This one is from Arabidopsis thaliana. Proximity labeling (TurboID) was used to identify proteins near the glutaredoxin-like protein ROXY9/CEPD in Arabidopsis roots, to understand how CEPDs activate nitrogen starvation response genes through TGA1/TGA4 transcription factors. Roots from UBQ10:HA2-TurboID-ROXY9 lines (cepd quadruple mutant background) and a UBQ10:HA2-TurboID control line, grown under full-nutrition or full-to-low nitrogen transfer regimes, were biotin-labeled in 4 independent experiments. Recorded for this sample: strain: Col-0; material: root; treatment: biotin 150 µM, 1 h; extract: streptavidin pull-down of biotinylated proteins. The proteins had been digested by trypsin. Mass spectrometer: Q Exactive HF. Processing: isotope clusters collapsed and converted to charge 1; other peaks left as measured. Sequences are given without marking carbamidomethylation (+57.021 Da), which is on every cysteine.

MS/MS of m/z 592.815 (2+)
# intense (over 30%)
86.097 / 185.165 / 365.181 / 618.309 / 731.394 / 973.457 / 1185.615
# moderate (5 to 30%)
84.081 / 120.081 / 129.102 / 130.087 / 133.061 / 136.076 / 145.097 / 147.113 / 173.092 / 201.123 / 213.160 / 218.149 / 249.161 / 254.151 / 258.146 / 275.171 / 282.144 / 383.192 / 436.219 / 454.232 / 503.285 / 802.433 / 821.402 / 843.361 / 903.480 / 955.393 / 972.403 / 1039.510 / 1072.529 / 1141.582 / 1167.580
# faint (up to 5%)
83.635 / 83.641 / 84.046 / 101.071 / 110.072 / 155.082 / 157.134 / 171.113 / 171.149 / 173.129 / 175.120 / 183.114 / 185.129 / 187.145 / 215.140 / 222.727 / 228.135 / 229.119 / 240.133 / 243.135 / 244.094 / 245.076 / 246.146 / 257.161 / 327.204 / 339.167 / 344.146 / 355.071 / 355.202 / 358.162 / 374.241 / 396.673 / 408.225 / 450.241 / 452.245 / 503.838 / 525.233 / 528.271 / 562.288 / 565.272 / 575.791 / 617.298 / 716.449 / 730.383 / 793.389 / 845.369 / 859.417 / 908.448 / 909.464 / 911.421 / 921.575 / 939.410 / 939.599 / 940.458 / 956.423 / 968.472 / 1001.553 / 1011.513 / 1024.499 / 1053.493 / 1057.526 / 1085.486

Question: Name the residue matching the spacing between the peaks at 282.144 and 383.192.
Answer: Observed difference: 101.048. Matching residue: threonine (T). Residue mass: 101.048.

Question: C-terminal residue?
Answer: K (lysine).

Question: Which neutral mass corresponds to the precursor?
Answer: The value is 1183.615 Da, the product of (m/z − 1.00728) and 2.

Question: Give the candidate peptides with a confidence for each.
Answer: [-17.0265]-QAVTAIDEVQK
Confidence: probable

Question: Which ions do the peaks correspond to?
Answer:
84.05 a1
84.08 imm K-NH3
86.10 imm L/I
101.07 imm Q
129.10 y1-H2O
130.09 y1-NH3
147.11 y1
155.08 a2
254.15 a3
257.16 y2-H2O
258.15 y2-NH3
275.17 y2
282.14 b3
344.15 internal-DEV
358.16 internal-IDE
365.18 b4-H2O
374.24 y3
383.19 b4
436.22 b5-H2O
452.25 y8(2+)
454.23 b5
503.29 y4
618.31 y5
731.39 y6
802.43 y7
903.48 y8

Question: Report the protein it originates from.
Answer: Putative DNA-binding protein At1g48610 (At1g48610, Q94AD1), residues 197 to 207 (not unique: other genes encoding it, 3).

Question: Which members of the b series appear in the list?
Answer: b3, b4 and b5.

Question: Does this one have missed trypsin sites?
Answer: No, none.